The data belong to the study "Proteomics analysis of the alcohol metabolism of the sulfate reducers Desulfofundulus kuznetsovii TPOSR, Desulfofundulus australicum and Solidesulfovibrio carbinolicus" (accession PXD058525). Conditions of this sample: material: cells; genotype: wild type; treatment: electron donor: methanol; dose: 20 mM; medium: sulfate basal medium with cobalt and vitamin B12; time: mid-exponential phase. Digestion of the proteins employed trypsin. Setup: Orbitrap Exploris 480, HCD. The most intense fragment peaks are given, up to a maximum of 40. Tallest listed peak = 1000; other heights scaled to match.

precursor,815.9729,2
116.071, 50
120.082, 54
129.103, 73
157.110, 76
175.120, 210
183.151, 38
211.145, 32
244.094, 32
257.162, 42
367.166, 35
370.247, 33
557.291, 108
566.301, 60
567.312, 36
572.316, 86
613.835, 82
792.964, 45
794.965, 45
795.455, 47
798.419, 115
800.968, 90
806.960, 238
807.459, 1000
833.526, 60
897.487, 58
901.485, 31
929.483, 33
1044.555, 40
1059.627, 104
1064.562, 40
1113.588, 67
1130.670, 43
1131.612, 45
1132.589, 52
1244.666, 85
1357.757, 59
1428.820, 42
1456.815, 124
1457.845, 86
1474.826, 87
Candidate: RGSLSAPEVFSLLVR (prob. 99%)
Calculated mass: 1629.9202 Da
Precursor error: +6.7 ppm
Explained intensity: 77%
Protein: Ribonucleoside-diphosphate reductase (C3Y92_19175, A0A4P6HQG1)
Stretches of unproven order: G2-S5, P7-E8
Fragment ions: prec-NH3²⁺ (807.459) | prec-H2O²⁺ (806.960) | y1 (175.120) | b14 (1456.815) | b8 (798.419) | b11-H2O²⁺ (557.291) | y9 (1059.627) | y14 (1474.826) | b6 (572.316) | b12 (1244.666) | b12-H2O²⁺ (613.835) | y1-H2O (157.110) | b11-H2O (1113.588) | b11²⁺ (566.301) | y7 (833.526) | b13 (1357.757) | b9 (897.487) | imm. F (120.082) | y10 (1130.670) | y2-NH3 (257.162) | b10 (1044.555) | y3-NH3 (370.247)